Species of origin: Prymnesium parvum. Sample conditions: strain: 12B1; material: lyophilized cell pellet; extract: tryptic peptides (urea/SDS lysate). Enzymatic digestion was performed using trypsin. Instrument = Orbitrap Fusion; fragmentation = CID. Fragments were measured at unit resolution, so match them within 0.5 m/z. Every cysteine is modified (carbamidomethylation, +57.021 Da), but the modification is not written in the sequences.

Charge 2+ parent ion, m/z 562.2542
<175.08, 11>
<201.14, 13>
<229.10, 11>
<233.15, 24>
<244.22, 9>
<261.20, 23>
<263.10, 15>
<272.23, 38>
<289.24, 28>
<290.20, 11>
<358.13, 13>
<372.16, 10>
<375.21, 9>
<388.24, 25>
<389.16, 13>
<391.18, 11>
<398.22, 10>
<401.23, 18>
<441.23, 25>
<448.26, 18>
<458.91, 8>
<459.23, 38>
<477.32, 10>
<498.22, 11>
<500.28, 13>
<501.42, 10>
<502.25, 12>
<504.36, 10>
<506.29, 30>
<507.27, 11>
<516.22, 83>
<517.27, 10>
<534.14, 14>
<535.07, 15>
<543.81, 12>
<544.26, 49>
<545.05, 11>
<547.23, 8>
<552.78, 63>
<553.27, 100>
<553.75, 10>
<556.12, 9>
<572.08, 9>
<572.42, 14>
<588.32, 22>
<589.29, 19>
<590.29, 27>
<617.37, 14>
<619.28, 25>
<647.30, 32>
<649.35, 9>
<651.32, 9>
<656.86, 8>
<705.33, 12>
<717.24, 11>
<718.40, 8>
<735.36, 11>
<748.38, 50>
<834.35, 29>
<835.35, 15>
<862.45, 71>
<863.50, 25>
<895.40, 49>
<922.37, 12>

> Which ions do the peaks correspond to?
m/z 175.08: y1 +R
m/z 272.23: y2 +P
m/z 401.23: y3 +E
m/z 516.22: y4 +D
m/z 647.30: y5 +M
m/z 748.38: y6 +T
m/z 895.40: y7 +F
m/z 448.26: y7 2+
m/z 229.10: b2 +EV
m/z 477.32: b4 +FT
m/z 358.13: b3-H2O
m/z 459.23: b4-H2O
m/z 590.29: b5-H2O
m/z 705.33: b6-H2O
m/z 834.35: b7-H2O
m/z 201.14: a2
m/z 498.22: y4-H2O or y8 2+
m/z 553.27: parent-H2O 2+
m/z 517.27: y4 isotope
m/z 835.35: b7-H2O isotope

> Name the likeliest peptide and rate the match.
EVFTMDEPR
Assignment confidence: firm, 99%

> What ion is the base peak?
What appears at m/z 553.27 is parent-H2O 2+, namely the whole peptide after loss of water.

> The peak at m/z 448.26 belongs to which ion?
m/z 448.26, ion y7 2+, the last 7 residues (FTMDEPR), charge 2+.

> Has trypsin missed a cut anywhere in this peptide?
Zero missed sites.